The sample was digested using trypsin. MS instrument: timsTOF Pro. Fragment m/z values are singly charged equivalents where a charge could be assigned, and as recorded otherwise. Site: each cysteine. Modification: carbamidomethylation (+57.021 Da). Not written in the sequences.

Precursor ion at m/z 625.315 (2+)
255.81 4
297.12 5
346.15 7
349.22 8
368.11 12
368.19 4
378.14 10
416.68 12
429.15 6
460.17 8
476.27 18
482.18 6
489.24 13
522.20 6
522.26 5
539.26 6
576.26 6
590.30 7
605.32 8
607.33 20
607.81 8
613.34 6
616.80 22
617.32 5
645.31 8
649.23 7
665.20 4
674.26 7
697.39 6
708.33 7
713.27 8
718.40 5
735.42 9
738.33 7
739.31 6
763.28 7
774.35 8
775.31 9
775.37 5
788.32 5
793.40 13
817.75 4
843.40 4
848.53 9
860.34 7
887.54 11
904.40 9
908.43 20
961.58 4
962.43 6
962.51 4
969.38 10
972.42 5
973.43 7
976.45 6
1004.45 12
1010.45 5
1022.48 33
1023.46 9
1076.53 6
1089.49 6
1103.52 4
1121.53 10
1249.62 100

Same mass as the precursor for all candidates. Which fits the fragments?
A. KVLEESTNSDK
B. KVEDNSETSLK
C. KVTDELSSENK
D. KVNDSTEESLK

Answer: D (KVNDSTEESLK).

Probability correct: 99%
Annotation:
| m/z | ion |
|---|---|
| 476.27 | y4 |
| 605.32 | y5 |
| 616.80 | precursor-NH3++ |
| 645.31 | b6 |
| 774.35 | b7 |
| 775.37 | y7-H2O |
| 793.40 | y7 |
| 908.43 | y8 |
| 972.42 | b9-H2O |
| 1004.45 | y9-H2O |
| 1022.48 | y9 |
| 1103.52 | b10 |
| 1121.53 | y10 |
| 1249.62 | precursor |